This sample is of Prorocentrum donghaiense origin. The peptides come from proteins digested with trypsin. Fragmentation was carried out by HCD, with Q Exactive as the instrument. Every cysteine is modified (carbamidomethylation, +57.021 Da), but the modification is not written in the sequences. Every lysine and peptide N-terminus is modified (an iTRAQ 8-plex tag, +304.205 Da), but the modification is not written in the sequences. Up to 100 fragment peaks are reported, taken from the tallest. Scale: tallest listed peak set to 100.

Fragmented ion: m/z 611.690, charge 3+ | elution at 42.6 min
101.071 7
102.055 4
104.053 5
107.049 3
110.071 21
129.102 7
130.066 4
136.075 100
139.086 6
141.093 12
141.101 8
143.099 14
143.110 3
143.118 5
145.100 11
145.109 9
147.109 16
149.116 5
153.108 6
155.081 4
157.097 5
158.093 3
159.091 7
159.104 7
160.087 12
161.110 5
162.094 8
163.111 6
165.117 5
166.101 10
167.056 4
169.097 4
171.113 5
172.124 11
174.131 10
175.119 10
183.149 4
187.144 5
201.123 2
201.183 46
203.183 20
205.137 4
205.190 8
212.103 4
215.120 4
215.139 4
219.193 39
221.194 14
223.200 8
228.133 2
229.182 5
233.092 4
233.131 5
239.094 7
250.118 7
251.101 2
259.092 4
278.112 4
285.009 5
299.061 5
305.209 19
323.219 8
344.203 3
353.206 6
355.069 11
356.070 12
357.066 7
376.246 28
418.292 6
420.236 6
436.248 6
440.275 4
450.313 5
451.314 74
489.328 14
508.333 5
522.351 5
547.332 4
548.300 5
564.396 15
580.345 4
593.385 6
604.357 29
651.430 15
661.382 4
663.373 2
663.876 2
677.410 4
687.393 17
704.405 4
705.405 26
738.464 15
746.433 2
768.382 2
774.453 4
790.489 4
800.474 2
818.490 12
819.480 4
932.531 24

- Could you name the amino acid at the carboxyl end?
  Lysine (K)

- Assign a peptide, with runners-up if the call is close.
  ALDTLNYSSIK, almost certain, 99%

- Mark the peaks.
  136.075: imm(Y)
451.314: y1
604.357: b3
376.246: b1
705.405: b4
932.531: b6
305.209: whole tag
687.393: b4-H2O
738.464: y4
564.396: y2
651.430: y3
489.328: b2
818.490: b5
790.489: a5
677.410: a4
800.474: b5-H2O

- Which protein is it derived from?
  Polyadenylate-binding protein (PCOR1329_LOCUS56754, A0ABN9VCB6, Prorocentrum cordatum), residues 68 to 78; number of other genes with the same peptide: 4.

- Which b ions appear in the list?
  b1, b2, b3, b4, b5 and b6.

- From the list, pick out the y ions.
  y1, y2, y3 and y4.

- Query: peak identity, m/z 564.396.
  It is y2 at m/z 564.396: the last 2 residues (IK), charge 1+.